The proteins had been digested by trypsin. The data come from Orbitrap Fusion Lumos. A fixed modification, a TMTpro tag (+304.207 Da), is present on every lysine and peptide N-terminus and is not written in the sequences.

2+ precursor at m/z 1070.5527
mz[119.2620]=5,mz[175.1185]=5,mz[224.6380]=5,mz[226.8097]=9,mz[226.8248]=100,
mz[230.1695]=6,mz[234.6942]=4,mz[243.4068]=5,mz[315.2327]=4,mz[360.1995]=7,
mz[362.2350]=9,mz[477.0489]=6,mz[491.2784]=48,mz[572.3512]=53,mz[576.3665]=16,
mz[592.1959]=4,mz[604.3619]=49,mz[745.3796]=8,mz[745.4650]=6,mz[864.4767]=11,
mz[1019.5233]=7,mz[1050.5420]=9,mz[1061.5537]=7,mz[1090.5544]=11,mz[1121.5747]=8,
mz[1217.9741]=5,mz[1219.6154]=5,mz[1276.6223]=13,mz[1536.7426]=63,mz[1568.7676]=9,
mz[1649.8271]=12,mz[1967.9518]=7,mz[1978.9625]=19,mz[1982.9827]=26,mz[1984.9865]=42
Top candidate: GELPYGEAANFDLVGQR - 0.99
Monoisotopic mass: 2139.0921 Da | Mass error: -0.6 ppm | Explained intensity: 56% | Stretches of unproven order: P4-Y5, A9-D12, L13-V14, G15-Q16
Assigned peaks:
ion	m/z
y1	175.1185
y3	360.1995
b1	362.2350
b2	491.2784
y5	572.3512
a3	576.3665
b3	604.3619
b5	864.4767
y9	1019.5233
b7	1050.5420
parent-H2O++	1061.5537
y10	1090.5544
b8	1121.5747
y11	1219.6154
y12	1276.6223
y14	1536.7426
b12	1568.7676
y15	1649.8271